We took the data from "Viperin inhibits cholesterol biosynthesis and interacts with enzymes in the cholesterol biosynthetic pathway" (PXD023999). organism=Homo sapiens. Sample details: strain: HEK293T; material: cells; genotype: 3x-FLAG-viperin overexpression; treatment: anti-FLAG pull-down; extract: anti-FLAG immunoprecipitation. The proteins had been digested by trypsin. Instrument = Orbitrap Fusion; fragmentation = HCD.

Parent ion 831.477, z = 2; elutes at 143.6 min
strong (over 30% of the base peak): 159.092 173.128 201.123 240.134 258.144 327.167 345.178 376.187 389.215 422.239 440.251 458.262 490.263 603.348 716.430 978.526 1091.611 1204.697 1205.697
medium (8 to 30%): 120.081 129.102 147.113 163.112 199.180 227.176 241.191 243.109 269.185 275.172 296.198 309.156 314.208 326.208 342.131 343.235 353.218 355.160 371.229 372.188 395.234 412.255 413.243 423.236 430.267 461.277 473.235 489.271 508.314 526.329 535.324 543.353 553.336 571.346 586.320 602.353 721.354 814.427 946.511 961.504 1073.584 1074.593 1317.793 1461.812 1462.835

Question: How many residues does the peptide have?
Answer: A total of 15 residues.

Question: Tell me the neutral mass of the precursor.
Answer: It comes to 1660.939 Da, via (m/z − 1.00728) × 2.

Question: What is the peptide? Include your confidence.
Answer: {"SLGSLILFDILTNQK": "99%"}

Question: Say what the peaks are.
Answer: imm(F) (120.08) | y1-H2O (129.10) | y1 (147.11) | a2 (173.13) | int LI-CO (199.18) | b2 (201.12) | int LI (227.18) | b3-H2O (240.13) | int NQ (243.11) | b3 (258.14) | y2 (275.17) | int SLI-H2O (296.20) | int SLI (314.21) | b4-H2O (327.17) | b4 (345.18) | int LGSL (371.23) | y3-NH3 (372.19) | int LFD (376.19) | y3 (389.22) | a5 (430.27) | b5-H2O (440.25) | b5 (458.26) | y4-NH3 (473.24) | int ILFD (489.27) | y4 (490.26) | a6 (543.35) | b6-H2O (553.34) | b6 (571.35) | y5-NH3 (586.32) | y5 (603.35) | y6 (716.43) | y7-NH3 (814.43) | y8-NH3 (961.50) | y8 (978.53) | y9-NH3 (1074.59) | y9 (1091.61) | y10 (1204.70) | y10 iso1 (1205.70) | y11 (1317.79)

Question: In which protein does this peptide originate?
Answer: Triacylglycerol hydrolase DDHD2 (DDHD2, O94830), residues 351 to 365.